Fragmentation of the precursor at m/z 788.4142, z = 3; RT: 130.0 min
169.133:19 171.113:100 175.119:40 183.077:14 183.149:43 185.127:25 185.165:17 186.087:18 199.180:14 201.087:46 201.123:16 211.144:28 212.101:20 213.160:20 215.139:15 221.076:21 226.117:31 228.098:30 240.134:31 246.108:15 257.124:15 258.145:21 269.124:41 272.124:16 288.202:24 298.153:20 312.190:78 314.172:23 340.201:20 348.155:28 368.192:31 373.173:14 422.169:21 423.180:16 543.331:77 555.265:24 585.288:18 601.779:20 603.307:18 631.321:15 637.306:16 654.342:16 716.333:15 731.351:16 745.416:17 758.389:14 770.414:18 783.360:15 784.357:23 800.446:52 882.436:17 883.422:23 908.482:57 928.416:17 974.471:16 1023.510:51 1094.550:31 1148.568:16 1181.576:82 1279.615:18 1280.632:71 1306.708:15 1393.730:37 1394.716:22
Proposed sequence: EAFIAAPGNVIVSADYSQIELR, probability 99%
Elemental formula: C106H167N27O34
Precursor error: +1.6 ppm
Intensity explained: 39%
Cleavages seen: 12 of 21
Protein: DNA polymerase I (polA, Q1LK25)
Organism: Cupriavidus metallidurans
Residues the ladder does not order: E1-A2, I4-A6, P7-V10, S17-E20
Labelled peaks:
1181.576,y10
1280.632,y11
908.482,y7
1023.510,y8
201.087,b2
269.124,internal PGN
175.119,y1
1393.730,y12
240.134,internal AAP
1094.550,y9
368.192,internal PGNV
226.117,internal APG
348.155,b3
288.202,y2
258.145,internal VSA
603.307,b6
745.416,y6
183.077,b2-H2O
373.173,internal VSAD

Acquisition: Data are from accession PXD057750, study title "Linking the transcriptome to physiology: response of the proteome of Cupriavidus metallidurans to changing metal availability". Species: Cupriavidus metallidurans CH34. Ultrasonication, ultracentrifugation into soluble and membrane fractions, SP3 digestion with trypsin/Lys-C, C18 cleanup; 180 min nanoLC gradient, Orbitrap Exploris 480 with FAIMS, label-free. The sample: medium: Tris-buffered mineral salt medium with sodium gluconate. Enzyme: trypsin. Recorded with HCD fragmentation (instrument: Orbitrap Exploris 480).